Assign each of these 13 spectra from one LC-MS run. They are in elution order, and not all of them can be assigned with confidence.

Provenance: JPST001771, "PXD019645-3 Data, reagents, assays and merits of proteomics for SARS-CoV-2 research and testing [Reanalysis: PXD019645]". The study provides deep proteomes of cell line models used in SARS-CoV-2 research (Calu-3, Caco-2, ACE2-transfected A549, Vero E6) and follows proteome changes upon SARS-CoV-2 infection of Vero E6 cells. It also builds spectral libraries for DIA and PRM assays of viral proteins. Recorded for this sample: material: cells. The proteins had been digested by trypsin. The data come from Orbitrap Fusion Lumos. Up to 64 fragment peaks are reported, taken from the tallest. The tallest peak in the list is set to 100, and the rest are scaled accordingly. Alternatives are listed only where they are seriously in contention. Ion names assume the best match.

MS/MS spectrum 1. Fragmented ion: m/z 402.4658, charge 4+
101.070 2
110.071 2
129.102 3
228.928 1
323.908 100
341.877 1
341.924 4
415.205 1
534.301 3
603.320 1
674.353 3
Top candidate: no peptide assigned

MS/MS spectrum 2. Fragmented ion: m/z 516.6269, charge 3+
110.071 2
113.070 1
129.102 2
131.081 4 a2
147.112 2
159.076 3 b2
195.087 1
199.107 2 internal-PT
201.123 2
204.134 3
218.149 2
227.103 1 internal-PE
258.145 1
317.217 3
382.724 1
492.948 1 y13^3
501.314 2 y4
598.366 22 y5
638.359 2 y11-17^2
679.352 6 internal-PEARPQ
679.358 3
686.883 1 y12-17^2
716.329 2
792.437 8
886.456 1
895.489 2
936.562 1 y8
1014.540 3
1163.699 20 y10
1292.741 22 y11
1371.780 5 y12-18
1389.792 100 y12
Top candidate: ASPEARPQIPTKPR
How sure: 90%
Intensity explained: 82%

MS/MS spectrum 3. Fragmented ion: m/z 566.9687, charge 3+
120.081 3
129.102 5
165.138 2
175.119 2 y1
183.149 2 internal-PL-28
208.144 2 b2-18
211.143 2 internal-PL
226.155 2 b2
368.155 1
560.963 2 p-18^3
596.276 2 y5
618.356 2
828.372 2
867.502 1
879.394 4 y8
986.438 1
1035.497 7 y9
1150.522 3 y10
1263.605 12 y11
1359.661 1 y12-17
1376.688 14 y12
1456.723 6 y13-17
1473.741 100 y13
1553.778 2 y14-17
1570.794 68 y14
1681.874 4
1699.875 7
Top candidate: KPPLLDRPGEGSYNR
How sure: 99%
Intensity explained: 89%

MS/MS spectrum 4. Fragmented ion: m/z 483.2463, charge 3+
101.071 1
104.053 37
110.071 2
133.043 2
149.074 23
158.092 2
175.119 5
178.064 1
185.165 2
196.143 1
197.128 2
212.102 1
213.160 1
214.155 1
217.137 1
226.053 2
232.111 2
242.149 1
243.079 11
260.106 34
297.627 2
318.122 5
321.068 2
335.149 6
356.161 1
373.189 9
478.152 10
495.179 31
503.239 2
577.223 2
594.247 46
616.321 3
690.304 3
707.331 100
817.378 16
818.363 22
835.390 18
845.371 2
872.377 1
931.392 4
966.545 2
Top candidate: not identified
A peptide near this m/z would explain some peaks: MQLVC(cam)C(cam)R (2+), giving y1 175.119, b2 260.106, y2 335.149, b3 373.189, y3 495.179, y4 594.247, y5 707.331, y6 835.390

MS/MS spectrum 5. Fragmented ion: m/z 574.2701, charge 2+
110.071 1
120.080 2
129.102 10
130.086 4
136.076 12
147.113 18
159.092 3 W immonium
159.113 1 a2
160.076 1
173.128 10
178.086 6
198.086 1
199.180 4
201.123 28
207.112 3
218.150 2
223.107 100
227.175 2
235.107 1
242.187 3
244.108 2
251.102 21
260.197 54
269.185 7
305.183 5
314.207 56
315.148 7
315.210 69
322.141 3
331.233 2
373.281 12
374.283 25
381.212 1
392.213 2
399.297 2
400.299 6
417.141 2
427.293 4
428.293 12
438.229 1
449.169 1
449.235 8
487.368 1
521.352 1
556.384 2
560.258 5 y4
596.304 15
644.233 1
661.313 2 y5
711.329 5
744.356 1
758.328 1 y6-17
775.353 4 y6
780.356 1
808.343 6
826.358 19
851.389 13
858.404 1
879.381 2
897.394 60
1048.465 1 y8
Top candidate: VSWNTPQC(cam)R
How sure: 60%

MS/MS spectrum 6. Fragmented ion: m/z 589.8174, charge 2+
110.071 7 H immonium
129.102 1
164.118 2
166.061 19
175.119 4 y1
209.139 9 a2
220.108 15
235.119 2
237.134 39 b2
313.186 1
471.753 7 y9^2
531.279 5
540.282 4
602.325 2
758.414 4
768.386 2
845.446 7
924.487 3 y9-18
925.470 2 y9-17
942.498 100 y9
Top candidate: HVGTQLPEAAR
How sure: 45%

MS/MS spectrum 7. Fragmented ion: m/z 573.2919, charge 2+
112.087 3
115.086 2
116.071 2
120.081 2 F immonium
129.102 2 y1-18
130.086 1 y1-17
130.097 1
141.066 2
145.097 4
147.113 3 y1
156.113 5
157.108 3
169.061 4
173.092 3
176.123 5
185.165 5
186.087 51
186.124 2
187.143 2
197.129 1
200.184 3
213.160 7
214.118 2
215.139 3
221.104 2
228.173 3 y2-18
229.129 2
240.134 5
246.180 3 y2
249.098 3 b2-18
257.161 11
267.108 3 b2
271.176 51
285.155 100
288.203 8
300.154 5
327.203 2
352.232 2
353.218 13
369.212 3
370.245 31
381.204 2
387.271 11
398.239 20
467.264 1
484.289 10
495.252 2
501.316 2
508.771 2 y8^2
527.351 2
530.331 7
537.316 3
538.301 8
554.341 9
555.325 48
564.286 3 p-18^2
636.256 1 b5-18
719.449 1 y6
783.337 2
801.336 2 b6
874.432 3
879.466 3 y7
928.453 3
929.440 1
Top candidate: EHC(cam)LNFVVK
How sure: 90%
Intensity explained: 6%

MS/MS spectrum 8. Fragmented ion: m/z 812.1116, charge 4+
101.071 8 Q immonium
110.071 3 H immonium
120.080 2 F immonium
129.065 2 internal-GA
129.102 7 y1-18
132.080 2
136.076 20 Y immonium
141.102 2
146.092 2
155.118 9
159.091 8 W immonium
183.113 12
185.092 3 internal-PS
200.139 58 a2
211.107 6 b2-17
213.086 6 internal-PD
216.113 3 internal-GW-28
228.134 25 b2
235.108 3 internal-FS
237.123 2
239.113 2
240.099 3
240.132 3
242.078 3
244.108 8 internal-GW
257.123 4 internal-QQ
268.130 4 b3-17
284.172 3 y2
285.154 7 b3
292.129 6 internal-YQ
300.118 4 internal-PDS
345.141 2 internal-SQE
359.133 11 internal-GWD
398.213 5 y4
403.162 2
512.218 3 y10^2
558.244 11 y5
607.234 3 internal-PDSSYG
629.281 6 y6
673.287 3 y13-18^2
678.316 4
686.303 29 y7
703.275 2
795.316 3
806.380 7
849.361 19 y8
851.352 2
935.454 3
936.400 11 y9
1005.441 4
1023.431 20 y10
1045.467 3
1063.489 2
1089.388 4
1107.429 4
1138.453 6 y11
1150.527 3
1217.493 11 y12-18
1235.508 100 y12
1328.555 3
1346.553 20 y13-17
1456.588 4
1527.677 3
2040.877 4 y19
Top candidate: NLGWDFSQEKPSTTYQQPDSSYGAC(cam)GGHK
How sure: 90%
Intensity explained: 83%

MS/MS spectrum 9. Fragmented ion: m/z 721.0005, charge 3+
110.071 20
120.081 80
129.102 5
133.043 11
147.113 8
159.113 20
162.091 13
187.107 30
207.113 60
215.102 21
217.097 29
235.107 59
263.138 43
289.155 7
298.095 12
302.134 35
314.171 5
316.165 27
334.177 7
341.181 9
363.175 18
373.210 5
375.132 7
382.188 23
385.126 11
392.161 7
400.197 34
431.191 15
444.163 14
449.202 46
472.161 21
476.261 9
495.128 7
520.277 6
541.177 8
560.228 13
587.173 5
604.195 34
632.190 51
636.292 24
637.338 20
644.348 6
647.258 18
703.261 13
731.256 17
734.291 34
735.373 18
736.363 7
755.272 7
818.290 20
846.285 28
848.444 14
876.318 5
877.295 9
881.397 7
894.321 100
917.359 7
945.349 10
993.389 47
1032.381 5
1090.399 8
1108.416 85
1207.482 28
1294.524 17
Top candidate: unassigned

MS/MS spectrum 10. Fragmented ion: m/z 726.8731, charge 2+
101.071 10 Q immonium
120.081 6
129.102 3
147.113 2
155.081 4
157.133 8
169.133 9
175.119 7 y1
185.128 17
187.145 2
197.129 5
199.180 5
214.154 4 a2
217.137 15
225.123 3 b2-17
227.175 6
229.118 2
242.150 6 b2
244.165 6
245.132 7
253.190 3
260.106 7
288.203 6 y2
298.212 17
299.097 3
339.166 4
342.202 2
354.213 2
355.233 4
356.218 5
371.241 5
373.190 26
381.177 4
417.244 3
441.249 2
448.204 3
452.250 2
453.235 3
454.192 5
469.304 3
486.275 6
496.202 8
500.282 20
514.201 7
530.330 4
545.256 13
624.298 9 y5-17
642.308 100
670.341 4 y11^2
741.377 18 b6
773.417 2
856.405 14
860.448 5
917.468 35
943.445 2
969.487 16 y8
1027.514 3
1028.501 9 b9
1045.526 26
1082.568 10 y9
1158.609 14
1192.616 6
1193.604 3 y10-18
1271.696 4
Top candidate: IQEIQEASEHLR
How sure: 75%

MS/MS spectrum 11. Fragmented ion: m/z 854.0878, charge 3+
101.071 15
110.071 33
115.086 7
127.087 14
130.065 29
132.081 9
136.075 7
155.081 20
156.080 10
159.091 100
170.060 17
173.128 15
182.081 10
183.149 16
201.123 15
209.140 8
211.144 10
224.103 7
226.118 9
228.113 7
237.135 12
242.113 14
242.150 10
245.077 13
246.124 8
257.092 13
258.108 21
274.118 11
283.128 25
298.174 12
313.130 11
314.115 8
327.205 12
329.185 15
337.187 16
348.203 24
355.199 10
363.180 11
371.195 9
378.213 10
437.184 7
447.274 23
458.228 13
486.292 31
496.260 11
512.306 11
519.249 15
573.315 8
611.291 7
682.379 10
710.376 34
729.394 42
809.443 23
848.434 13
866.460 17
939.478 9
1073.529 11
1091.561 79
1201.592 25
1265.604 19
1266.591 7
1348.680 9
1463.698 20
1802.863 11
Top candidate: no peptide assigned

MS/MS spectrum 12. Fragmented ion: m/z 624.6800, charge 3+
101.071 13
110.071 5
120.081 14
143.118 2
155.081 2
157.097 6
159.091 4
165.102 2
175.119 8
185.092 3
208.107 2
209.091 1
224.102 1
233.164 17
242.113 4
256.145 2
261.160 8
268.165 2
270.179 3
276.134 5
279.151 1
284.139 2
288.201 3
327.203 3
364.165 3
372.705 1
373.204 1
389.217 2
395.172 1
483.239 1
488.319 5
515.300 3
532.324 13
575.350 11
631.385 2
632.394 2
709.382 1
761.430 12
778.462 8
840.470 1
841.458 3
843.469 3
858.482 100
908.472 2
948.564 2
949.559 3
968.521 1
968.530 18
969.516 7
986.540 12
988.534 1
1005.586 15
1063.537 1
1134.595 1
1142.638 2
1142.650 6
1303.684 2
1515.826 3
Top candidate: unknown

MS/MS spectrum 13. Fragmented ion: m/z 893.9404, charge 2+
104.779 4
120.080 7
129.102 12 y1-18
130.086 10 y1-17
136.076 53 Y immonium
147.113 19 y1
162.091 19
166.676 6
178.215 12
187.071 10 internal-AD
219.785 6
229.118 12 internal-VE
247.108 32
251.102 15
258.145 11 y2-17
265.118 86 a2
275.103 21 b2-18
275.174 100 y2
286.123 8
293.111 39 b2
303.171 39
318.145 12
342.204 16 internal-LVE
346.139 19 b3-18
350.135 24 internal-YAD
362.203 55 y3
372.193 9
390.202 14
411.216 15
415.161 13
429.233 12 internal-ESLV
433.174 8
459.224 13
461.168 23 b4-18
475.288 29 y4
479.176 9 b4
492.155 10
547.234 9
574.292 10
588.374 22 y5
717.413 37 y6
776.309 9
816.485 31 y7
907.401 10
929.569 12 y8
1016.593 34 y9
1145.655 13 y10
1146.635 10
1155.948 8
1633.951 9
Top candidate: EYADYESLVEIISQK
How sure: 99%
Intensity explained: 70%